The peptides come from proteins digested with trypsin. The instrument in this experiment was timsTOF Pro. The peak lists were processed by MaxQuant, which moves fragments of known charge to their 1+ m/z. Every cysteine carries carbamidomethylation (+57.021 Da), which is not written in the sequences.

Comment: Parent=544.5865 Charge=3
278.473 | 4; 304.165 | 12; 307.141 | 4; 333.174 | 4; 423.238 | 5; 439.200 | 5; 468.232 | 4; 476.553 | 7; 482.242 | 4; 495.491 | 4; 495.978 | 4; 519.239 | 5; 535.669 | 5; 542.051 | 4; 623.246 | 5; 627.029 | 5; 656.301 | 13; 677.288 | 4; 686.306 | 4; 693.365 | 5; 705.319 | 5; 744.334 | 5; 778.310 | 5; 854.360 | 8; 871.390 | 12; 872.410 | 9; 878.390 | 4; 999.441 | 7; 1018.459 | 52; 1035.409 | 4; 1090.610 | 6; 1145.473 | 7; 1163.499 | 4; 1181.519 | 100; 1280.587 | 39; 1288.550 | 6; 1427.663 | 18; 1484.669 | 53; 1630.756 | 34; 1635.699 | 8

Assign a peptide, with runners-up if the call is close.
FGFVYFQSHDAADK
Assignment confidence: near certain, 99%

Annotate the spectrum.
1181.519: y10+
1484.669: y13+
1018.459: y9+
1280.587: y11+
1427.663: y12+
656.301: y6+
304.165: internal GFV
871.390: y8+
872.410: b7-NH3+
854.360: y8-NH3+
476.553: y12+++
519.239: y5+
705.319: y12-H2O++
1163.499: y10-H2O+
333.174: y3+
677.288: b12-NH3++